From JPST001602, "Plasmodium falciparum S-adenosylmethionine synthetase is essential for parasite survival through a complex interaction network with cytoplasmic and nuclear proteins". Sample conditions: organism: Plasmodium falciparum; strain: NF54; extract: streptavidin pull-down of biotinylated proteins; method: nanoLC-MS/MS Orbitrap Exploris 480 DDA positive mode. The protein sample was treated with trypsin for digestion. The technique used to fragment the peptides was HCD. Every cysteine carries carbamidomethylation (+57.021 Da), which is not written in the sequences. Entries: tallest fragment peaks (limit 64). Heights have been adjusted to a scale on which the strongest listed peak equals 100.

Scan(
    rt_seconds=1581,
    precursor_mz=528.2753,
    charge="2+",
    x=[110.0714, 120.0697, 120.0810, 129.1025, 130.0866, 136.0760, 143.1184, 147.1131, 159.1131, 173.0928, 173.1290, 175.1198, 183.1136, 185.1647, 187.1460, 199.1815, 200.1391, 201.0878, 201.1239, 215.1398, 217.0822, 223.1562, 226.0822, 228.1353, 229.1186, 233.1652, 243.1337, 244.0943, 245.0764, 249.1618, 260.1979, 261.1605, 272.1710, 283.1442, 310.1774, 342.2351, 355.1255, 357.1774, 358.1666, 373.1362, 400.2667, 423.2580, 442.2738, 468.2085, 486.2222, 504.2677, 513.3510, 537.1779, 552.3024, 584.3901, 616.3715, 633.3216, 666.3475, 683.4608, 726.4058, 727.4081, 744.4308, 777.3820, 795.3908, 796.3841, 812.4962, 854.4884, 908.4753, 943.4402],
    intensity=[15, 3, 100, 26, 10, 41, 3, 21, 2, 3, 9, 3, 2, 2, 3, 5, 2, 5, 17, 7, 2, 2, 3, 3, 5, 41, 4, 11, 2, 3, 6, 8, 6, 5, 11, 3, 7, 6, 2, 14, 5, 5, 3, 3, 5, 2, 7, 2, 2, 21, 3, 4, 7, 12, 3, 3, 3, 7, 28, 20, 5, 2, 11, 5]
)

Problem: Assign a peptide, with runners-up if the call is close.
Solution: FLENELYK
Chance of being right: 99%

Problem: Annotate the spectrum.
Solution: 120.0810: imm. F, 129.1025: y1-H2O, 130.0866: y1-NH3, 136.0760: imm. Y, 147.1131: y1, 215.1398: internal-LE-CO, 226.0822: internal-EN-H2O, 233.1652: a2, 243.1337: internal-LE, 244.0943: internal-EN, 261.1605: b2, 310.1774: y2, 355.1255: internal-ENE-H2O, 357.1774: internal-LEN, 373.1362: internal-ENE, 423.2580: y3, 486.2222: internal-LENE, 552.3024: y4, 666.3475: y5, 777.3820: y6-H2O, 795.3908: y6, 908.4753: y7

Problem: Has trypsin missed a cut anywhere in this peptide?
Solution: No.

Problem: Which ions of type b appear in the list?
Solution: b2.